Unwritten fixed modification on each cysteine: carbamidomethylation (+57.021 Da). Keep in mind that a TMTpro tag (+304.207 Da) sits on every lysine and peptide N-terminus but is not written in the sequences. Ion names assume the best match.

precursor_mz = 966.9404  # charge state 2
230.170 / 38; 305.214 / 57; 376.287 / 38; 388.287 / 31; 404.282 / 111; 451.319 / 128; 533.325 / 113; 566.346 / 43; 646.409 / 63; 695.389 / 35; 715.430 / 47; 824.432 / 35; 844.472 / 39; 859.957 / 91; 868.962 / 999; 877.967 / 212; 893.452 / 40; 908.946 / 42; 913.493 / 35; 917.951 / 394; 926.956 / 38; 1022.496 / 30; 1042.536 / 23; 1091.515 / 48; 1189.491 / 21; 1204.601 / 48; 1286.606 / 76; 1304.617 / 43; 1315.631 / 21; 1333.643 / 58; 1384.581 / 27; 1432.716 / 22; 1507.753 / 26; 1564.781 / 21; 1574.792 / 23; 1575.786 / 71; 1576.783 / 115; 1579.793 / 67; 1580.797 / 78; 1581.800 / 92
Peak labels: p-H3PO4++ at 917.951, y1 at 451.319, b2 at 533.325, b1 at 404.282, b3 at 646.409, whole tag at 305.214, b4-H3PO4 at 715.430, y2 at 566.346, y5-H3PO4 at 893.452, b5-H3PO4 at 844.472, a1 at 376.287, y3 at 695.389, y4 at 824.432, y6-H3PO4 at 1022.496, b9-H3PO4 at 1384.581, y7-H3PO4 at 1189.491
Likeliest peptide: VELS[+79.9663]ES[+79.9663]EEDK
Assignment confidence: 99%
Modified residues: phosphorylation on S4 and phosphorylation on S6; Molecular formula: C63[13C]14H129N13[15N]4O35P2; Theoretical neutral mass: 1931.8663 Da; Share of listed intensity explained: 34%; Source protein: Serine/arginine repetitive matrix protein 1 (SRRM1, Q8IYB3); Protein positions: 460-469; Observed mass: 1931.866 Da

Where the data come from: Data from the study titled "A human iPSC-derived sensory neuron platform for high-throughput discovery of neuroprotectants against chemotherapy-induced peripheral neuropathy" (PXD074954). The material is from Homo sapiens. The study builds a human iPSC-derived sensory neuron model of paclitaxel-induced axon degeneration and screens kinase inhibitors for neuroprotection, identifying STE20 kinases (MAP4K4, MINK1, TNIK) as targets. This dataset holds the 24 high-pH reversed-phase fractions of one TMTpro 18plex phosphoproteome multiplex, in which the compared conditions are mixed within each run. The proteins underwent trypsin digestion. Fragment spectra were generated by HCD and measured on Orbitrap Ascend.